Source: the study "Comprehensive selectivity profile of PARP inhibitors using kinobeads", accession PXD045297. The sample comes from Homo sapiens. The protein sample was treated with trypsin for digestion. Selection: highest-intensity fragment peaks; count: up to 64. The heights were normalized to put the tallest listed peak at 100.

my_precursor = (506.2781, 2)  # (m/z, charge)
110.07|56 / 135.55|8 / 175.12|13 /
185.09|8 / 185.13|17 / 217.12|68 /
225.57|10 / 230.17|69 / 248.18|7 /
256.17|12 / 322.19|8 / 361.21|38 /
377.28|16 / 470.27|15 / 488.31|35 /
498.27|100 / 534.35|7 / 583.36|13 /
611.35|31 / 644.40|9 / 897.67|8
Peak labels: 217.12 y2, 361.21 b1, 498.27 b2, 611.35 b3, 470.27 a2, 583.36 a3, 185.09 PS internal, 110.07 immonium H, 230.17 cleaved tag
Match: (tmt)-MHLPSPT (strong)
Modifications: a TMT 6/10/11-plex tag on the N-terminus
Elemental formula: C42[13C]4H75N10[15N]O12S
Matched intensity: 72%
Peptide ends: one end was not made by the enzyme
Order not fixed by the main ion series: P4-S5, P6-T7